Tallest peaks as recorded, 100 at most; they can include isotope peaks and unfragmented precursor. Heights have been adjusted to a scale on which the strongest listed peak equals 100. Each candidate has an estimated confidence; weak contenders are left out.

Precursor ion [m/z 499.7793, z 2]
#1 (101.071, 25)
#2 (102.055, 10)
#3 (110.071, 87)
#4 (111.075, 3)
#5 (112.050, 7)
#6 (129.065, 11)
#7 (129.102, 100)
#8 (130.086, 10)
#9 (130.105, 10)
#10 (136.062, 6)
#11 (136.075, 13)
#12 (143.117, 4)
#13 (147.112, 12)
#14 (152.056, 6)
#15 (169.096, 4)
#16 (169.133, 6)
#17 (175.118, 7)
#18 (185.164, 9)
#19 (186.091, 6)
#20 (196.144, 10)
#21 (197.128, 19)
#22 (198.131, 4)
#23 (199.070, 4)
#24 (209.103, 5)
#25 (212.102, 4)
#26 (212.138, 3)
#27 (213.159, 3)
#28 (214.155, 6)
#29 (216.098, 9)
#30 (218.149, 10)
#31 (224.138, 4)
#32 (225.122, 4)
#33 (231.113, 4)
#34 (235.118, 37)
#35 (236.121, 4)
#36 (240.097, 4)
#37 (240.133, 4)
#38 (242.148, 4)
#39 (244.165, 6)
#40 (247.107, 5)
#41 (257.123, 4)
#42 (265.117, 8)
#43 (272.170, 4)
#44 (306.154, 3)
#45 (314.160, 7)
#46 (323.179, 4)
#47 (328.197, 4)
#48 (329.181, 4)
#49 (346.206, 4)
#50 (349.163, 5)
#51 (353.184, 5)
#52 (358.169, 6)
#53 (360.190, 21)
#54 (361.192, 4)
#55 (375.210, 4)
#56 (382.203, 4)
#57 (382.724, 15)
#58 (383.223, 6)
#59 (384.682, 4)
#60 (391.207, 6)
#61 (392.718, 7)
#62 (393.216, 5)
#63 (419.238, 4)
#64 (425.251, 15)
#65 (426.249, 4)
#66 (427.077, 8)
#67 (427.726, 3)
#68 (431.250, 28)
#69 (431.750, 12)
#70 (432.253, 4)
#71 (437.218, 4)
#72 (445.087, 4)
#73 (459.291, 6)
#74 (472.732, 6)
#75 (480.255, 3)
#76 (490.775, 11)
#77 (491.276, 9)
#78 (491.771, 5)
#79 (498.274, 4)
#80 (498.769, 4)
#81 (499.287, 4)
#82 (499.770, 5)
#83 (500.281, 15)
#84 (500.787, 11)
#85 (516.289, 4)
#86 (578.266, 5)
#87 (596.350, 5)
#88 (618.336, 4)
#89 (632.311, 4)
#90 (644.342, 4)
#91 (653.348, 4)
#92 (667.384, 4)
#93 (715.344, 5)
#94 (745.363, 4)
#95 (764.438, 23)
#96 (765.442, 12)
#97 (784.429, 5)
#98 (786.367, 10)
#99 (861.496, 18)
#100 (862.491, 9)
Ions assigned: y1 +K at 147.11 | y2 +A at 218.15 | y3 +Q at 346.21 | y4 +L at 459.29 | y5 +H at 596.35 | y6 +A at 667.38 | y7 +P at 764.44 | y7++ at 382.72 | y8 +P at 861.50 | y8++ at 431.25 | b2 +HP at 235.12 | b6 at 653.35 | b7++ +Q at 391.21 | y1-H2O at 129.10 | y1-NH3 at 130.09 | y3-H2O at 328.20 | y3-NH3 at 329.18 | b3-H2O at 314.16 | b7-H2O++ at 382.20 | parent-H2O++ at 490.78 | int. PAH at 306.15 | int. PAHL at 419.24 | int. PPAHL at 516.29 | int. PAHLQA at 618.34 | imm Q at 101.07 | imm H at 110.07 | imm H M+1 at 111.08 | y1-H2O M+1 at 130.11 | b2 M+1 at 236.12 | y7++ M+1 at 383.22 | y8++ M+1 at 431.75 | y8++ M+2 at 432.25 | parent-H2O++ M+1 at 491.28 | y7 M+1 at 765.44
Candidates:
- HPPAHLQAK, probability 0.99
PTMs: none; Chemical formula: C45H71N15O11; Theoretical neutral mass: 997.5457 Da; Mass error: -1.7 ppm; Share of listed intensity explained: 55%; Backbone bonds with an ion: 8 of 8; Residues whose order the peaks leave open: none

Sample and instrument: organism=Homo sapiens. Conditions of this sample: run type: fraction series; strain: MHCC97H; material: cells; health: hepatocellular carcinoma; method: Q Exactive, data-dependent LC-MS/MS. Method used for fragmentation: HCD.